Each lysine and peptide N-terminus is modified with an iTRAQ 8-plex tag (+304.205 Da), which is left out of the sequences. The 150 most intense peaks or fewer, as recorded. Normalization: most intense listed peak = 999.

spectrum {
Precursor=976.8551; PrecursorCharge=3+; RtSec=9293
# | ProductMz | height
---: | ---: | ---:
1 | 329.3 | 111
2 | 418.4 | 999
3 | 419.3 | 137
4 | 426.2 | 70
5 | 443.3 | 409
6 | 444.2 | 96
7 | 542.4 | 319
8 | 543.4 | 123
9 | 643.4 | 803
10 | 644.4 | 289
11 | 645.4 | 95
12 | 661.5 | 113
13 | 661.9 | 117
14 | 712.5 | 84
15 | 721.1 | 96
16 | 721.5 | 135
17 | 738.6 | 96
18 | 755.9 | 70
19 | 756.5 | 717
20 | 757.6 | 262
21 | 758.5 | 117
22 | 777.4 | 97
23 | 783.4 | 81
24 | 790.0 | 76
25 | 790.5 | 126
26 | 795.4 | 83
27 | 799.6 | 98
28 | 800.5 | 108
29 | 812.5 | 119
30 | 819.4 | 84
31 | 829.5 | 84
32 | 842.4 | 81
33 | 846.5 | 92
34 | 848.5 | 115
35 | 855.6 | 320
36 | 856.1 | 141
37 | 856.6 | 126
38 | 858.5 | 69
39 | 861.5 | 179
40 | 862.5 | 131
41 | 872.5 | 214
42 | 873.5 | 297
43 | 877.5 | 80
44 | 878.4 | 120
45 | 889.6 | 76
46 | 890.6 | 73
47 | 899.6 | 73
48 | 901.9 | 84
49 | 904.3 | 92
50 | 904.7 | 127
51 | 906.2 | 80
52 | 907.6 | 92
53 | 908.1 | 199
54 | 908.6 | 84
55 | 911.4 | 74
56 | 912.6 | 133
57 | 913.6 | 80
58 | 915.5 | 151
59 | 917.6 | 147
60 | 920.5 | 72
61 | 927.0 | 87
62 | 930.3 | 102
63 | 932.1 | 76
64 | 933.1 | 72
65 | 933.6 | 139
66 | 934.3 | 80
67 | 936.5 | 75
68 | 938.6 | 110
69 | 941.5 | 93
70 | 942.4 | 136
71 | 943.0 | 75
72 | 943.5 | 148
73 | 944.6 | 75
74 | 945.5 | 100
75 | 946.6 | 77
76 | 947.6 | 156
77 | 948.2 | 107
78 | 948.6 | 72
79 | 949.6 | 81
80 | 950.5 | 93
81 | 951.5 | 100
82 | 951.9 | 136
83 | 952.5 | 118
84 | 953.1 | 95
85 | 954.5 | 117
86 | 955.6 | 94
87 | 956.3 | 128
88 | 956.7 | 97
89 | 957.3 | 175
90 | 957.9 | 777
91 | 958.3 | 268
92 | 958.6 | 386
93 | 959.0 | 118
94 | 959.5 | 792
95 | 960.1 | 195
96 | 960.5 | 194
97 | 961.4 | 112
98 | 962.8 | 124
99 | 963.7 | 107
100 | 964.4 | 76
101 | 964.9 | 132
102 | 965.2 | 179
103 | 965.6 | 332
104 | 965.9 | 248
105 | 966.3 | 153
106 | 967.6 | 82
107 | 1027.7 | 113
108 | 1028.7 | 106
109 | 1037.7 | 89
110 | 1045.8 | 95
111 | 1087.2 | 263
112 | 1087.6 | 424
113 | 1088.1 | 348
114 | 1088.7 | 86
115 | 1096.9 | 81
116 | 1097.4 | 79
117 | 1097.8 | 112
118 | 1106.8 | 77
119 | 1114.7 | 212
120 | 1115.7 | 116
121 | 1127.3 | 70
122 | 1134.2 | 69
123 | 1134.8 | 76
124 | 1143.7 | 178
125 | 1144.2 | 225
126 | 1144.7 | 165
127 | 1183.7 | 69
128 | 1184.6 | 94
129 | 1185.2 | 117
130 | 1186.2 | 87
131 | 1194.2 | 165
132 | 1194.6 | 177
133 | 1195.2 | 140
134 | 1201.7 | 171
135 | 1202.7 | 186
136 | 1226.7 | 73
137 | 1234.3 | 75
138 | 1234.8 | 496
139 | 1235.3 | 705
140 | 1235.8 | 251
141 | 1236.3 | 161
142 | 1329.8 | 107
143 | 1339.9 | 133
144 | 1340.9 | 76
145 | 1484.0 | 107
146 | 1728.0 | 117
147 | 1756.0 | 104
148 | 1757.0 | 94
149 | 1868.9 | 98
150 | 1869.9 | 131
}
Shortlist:
1) IPADVDPLTITSSLSSDGVLTVNGPR | confident
Chemical formula: C120[13C]7H214N33[15N]O44
Error: -11.0 ppm
Explained intensity: 37%
Bond coverage: 16 of 25
From protein: Alpha-crystallin B chain (Cryab, P23928)
Location: 124-149
Observed mass: 2927.543 Da
Order not shown by the fragments: P2-V5, L8-T9, T11-L14, G24-R26
Peak labels: 418.4 b1 | 643.4 y6 | 959.5 y19^2 | 756.5 y7 | 1234.8 b22-H2O^2 | 443.3 y4 | 855.6 y8 | 542.4 y5 | 644.4 y6 isotope | 1087.2 b19^2 | 757.6 y7 isotope | 1114.7 y11 | 908.1 b15^2 | 1143.7 b20^2 | 1201.7 y12 | 1194.2 b21^2 | 915.5 b6 | 419.3 b1 isotope | 951.9 b16^2 | 912.6 y9 | 1339.9 b10 | 543.4 y5 isotope | 1728.0 b14 | 1115.7 y11 isotope | 1027.7 y10 | 329.3 y3 | 800.5 b5 | 444.2 y4 isotope | 1184.6 y12-NH3 | 1037.7 b18^2 | 795.4 y16^2 | 913.6 y9 isotope | 1340.9 b10 isotope | 1134.8 b20-H2O^2 | 1226.7 b9 | 426.2 y4-NH3 | 1183.7 y12-H2O

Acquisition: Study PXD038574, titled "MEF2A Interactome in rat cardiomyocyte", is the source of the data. Sample source (organism): Rattus norvegicus. Affinity purification of Flag-tagged MEF2A from primary neonatal rat cardiomyocytes was used to define the MEF2A interactome. The sample: strain: Sprague Dawley; material: primary neonatal cardiomyocytes; treatment: anti-Flag immunoprecipitation; medium: DMEM/F12 with 10% fetal bovine serum; mixed conditions: 3 Flag-MEF2A transfected and 3 non-transfected control IPs. Enzymatic digestion was performed using trypsin. Setup: Orbitrap Fusion, CID. Fragment m/z values are accurate only to about 0.5.